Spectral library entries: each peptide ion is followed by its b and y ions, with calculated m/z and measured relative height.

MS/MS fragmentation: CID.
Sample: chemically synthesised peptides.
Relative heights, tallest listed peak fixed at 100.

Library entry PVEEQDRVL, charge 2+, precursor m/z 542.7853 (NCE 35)
197.128 24 b(2)
231.170 3 y(2)
326.171 15 b(3)
387.271 17 y(3)
427.704 41 b(7)++
455.214 13 b(4)
477.238 87 b(8)++
494.259 2 y(8)++
502.298 17 y(4)
583.272 6 b(5)
630.357 24 y(5)
698.299 10 b(6)
759.400 34 y(6)
854.400 10 b(7)
888.442 100 y(7)
953.469 4 b(8)
987.511 11 y(8)

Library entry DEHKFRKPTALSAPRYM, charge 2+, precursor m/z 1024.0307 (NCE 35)
382.136 1 b(3)
510.231 2 b(4)
566.276 5 y(4)
637.313 2 y(5)
657.299 3 b(5)
724.345 4 y(6)
741.397 1 b(13)++
769.419 3 y(13)++
813.400 6 b(6)
833.466 5 y(14)++
837.429 3 y(7)
867.974 10 b(15)++
901.996 88 y(15)++
908.466 3 y(8)
941.495 7 b(7)
949.505 9 b(16)++
966.517 100 y(16)++
1009.514 1 y(9)
1106.566 22 y(10)
1210.633 1 b(10)
1234.661 18 y(11)
1323.717 2 b(11)
1390.762 1 y(12)
1481.786 6 b(13)

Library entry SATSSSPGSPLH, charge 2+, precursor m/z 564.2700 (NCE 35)
260.124 6 b(3)
269.161 1 y(2)
304.164 1 y(6)++
347.156 5 b(4)
366.214 18 y(3)
391.196 1 y(8)++
434.188 7 b(5)
453.246 5 y(4)
485.235 78 y(10)++
510.267 10 y(5)
520.754 8 y(11)++
521.220 24 b(6)
607.320 100 y(6)
618.273 2 b(7)
675.294 2 b(8)
694.352 36 y(7)
762.326 9 b(9)
781.384 22 y(8)
859.379 1 b(10)
868.416 14 y(9)
969.464 6 y(10)
972.463 2 b(11)

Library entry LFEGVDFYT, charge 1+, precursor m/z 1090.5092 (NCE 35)
390.202 2 b(3)
430.197 2 y(3)
447.224 3 b(4)
545.224 1 y(4)
546.292 10 b(5)
644.293 2 y(5)
661.319 19 b(6)
701.314 6 y(6)
808.388 57 b(7)
830.357 19 y(7)
971.451 100 b(8)
977.425 1 y(8)

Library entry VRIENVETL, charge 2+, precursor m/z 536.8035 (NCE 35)
233.150 49 y(2)
256.177 3 b(2)
362.192 10 y(3)
420.732 5 b(7)++
461.261 5 y(4)
471.256 67 b(8)++
498.303 8 b(4)
575.304 5 y(5)
612.346 10 b(5)
711.415 38 b(6)
817.430 3 y(7)
840.457 100 b(7)
941.505 15 b(8)

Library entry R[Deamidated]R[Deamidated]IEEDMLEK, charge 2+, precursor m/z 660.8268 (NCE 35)
276.155 9 y(2)
315.178 5 b(2)
389.239 10 y(3)
428.262 9 b(3)
503.742 11 y(8)++
520.280 16 y(4)
523.253 7 b(8)++
557.304 4 b(4)
582.284 22 y(9)++
635.307 35 y(5)
686.347 2 b(5)
764.349 32 y(6)
801.374 5 b(6)
893.392 95 y(7)
932.414 1 b(7)
1006.476 100 y(8)
1045.498 2 b(8)
1163.561 6 y(9)
1174.541 4 b(9)

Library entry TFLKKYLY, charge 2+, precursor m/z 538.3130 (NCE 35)
182.081 12 y(1)
249.123 51 b(2)
295.165 7 y(2)
362.207 9 b(3)
391.234 2 b(6)++
414.255 37 y(6)++
447.776 44 b(7)++
458.229 3 y(3)
487.789 37 y(7)++
490.302 8 b(4)
586.324 21 y(4)
618.397 12 b(5)
714.419 48 y(5)
781.461 13 b(6)
827.503 100 y(6)
894.545 33 b(7)
974.571 1 y(7)

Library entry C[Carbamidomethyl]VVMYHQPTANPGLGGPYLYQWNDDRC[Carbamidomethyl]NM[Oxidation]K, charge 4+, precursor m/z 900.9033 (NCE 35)
359.175 2 b(3)
362.665 1 y(5)++
490.215 1 b(4)
558.752 2 b(9)++
594.270 3 b(10)++
627.753 2 y(9)++
640.279 2 y(14)+++
651.292 10 b(11)++
659.286 3 y(15)+++
678.293 2 y(16)+++
691.782 2 y(10)++
699.818 3 b(12)++
715.988 1 y(17)+++
724.323 2 y(5)
728.329 10 b(13)++
734.995 2 y(18)+++
773.314 9 y(11)++
784.871 21 b(14)++
790.337 3 b(6)
805.360 17 y(20)+++
813.382 11 b(15)++
829.039 1 y(21)+++
829.856 4 y(12)++
839.350 5 y(6)
841.893 3 b(16)++
862.721 1 y(22)+++
890.419 2 b(17)++
911.388 2 y(13)++
918.396 3 b(7)
937.759 2 y(24)+++
959.914 16 y(14)++
971.951 1 b(18)++
983.445 7 y(25)+++
988.425 28 y(15)++
1015.449 2 b(8)
1016.936 100 y(16)++
1037.799 3 y(26)+++
1065.141 1 b(27)+++
1068.420 2 y(8)
1073.478 16 y(17)++
1081.479 14 y(27)+++
1101.988 22 y(18)++
1103.155 14 b(28)+++
1110.024 8 b(20)++
1116.496 10 b(9)
1147.525 2 y(29)+++
1150.515 64 y(19)++
1152.167 36 b(29)+++
1174.054 1 b(21)++
1187.534 7 b(10)
1207.536 13 y(20)++
1243.055 1 y(21)++
1301.577 16 b(11)
1342.105 4 y(23)++
1406.134 1 y(24)++

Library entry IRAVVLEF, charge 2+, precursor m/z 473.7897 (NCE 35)
166.086 38 y(1)
270.192 3 b(2)
295.129 14 y(2)
326.729 3 b(6)++
391.250 35 b(7)++
408.213 16 y(3)
440.298 10 b(4)
507.281 7 y(4)
539.366 24 b(5)
652.450 43 b(6)
677.387 3 y(6)
781.493 100 b(7)